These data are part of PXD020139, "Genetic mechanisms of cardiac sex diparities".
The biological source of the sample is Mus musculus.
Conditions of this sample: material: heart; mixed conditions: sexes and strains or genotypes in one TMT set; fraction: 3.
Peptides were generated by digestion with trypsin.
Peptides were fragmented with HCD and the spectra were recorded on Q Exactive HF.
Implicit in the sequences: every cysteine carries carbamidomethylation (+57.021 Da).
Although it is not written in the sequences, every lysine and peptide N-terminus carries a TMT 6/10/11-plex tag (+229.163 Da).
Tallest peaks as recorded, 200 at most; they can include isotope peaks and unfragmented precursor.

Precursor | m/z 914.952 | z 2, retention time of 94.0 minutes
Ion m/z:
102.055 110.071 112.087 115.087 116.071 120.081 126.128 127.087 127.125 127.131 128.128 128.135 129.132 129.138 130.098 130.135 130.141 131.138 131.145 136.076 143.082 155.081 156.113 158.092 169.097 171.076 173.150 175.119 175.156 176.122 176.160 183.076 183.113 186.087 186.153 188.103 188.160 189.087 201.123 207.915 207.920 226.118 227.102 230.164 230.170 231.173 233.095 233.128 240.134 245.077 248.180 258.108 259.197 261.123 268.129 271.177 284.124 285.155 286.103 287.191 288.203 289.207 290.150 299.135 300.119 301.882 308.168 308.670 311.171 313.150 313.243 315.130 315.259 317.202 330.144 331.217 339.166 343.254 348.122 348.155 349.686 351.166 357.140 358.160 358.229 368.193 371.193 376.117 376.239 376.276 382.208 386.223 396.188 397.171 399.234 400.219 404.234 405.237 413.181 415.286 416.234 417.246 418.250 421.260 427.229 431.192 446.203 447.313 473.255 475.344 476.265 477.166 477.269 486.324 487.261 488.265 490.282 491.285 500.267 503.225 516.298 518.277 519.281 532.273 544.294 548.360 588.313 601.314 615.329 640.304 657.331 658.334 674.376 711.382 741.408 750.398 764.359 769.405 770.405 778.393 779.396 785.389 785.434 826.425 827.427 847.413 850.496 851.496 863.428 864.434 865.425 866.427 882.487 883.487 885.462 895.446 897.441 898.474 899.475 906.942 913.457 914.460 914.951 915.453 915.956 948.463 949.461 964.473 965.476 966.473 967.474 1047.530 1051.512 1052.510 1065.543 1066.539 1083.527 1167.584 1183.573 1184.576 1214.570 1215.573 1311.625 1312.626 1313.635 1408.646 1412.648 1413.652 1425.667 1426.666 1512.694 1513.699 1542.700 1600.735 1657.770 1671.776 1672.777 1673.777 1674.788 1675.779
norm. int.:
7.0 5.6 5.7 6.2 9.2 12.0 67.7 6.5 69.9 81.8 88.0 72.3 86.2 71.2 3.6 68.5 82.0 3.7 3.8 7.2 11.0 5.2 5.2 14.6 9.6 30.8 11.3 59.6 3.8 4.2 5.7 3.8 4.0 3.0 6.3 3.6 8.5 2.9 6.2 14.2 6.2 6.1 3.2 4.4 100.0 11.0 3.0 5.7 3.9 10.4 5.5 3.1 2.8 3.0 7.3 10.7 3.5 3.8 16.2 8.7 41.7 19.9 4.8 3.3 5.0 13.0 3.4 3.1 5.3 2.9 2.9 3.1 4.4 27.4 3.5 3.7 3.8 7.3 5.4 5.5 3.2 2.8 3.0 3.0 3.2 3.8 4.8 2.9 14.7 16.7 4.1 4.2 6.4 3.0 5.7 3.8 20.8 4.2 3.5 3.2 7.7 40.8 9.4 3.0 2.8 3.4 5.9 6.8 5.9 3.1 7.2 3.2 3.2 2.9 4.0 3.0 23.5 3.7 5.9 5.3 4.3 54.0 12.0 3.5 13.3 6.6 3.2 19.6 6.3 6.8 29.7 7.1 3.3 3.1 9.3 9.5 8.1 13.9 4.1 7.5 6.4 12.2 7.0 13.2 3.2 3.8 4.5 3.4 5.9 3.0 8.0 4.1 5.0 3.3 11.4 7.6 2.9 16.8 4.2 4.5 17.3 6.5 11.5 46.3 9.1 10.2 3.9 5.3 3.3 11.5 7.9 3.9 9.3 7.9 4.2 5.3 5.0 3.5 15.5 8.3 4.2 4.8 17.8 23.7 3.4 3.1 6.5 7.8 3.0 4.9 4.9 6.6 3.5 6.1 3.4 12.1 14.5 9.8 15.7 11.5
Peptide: SSNPYSTVTMDELR [almost certain]
Mods: only the fixed ones
Calculated monoisotopic mass: 1827.8876 Da
Share of listed intensity explained: 62%
Backbone bonds with an ion: 12 of 13
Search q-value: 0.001
Measured neutral mass: 1827.889 Da
Interpreted peaks:
Imm-E: 102.055
Imm-R-NH3: 112.087
reporter ion: 126.128
reporter ion: 127.125
reporter ion: 127.131
reporter ion: 128.128
reporter ion: 128.135
reporter ion: 129.132
reporter ion: 129.138
reporter ion: 130.135
reporter ion: 130.141
reporter ion: 131.138
reporter ion: 131.145
Imm-Y: 136.076
y1-NH3+: 158.092
y1+: 175.119
y1+ isotope: 176.122
whole tag: 230.170
whole tag isotope: 231.173
y2-NH3+: 271.177
y2+: 288.203
int(SNP): 299.135
b1+: 317.202
int(PYS-H2O): 330.144
int(TMD): 348.122
int(PYS): 348.155
int(DEL): 358.160
int(MDE): 376.117
a2+: 376.239
b2-H2O+: 386.223
y3-H2O+: 399.234
y3-NH3+: 400.219
b2+: 404.234
b2+ isotope: 405.237
y3+: 417.246
y3+ isotope: 418.250
int(TMDE): 477.166
a3+: 490.282
a3+ isotope: 491.285
b3-H2O+: 500.267
b3+: 518.277
b3+ isotope: 519.281
y4+: 532.273
b4+: 615.329
a5+: 750.398
y6+: 764.359
b5+: 778.393
b5+ isotope: 779.396
b6-H2O+: 847.413
y7+: 863.428
y7+ isotope: 864.434
b6+: 865.425
b6+ isotope: 866.427
parent++: 914.951
b7-H2O+: 948.463
b7-H2O+ isotope: 949.461
y8+: 964.473
y8+ isotope: 965.476
b7+: 966.473
b7+ isotope: 967.474
b8-H2O+: 1047.530
y9+: 1051.512
y9+ isotope: 1052.510
b8+: 1065.543
b8+ isotope: 1066.539
y10+: 1214.570
y10+ isotope: 1215.573
y11+: 1311.625
y11+ isotope: 1312.626
y11+ 2nd isotope: 1313.635
y12-NH3+: 1408.646
b11+: 1412.648
b11+ isotope: 1413.652
y12+: 1425.667
y12+ isotope: 1426.666
y13+: 1512.694
y13+ isotope: 1513.699